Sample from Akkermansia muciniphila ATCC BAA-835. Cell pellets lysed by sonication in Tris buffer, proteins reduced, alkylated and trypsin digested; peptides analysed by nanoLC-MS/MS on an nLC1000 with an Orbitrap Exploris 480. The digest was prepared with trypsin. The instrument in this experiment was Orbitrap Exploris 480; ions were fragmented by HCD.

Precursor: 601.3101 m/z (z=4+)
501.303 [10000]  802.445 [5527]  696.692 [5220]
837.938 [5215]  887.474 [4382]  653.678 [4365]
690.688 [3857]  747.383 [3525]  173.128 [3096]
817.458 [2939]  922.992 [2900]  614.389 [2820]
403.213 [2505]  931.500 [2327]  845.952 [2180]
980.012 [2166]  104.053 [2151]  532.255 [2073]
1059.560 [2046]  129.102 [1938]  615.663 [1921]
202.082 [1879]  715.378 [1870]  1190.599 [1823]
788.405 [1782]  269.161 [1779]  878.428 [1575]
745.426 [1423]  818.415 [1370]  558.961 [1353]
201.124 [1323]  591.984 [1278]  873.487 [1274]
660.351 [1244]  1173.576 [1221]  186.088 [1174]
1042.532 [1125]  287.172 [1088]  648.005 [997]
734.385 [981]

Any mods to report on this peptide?
No, nothing to report.

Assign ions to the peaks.
696.69 = y18³⁺ | 837.94 = y14²⁺ | 887.47 = y15²⁺ | 653.68 = y17³⁺ | 747.38 = y6 | 922.99 = y16²⁺ | 403.21 = y3 | 980.01 = y17²⁺ | 104.05 = immonium M | 532.26 = y4 | 615.66 = y16³⁺ | 202.08 = b3 | 788.41 = y13²⁺ | 878.43 = y7 | 558.96 = y14³⁺ | 591.98 = y15³⁺ | 660.35 = y5 | 186.09 = int NA | 734.39 = y19³⁺

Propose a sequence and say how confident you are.
GGSLENAVVIRGEELMSKEPMR
Reliability: very strong, 99%
Probable second peptide in the scan: ISFRELANAGMIPGVTK [z=3] - 201.12 = b2 | 501.30 = y5 | 614.39 = y6 | 745.43 = y7 | 802.45 = y8 | 817.46 = b7 | 873.49 = y9 | 931.50 = b8 | 1059.56 = b10 | 1190.60 = b11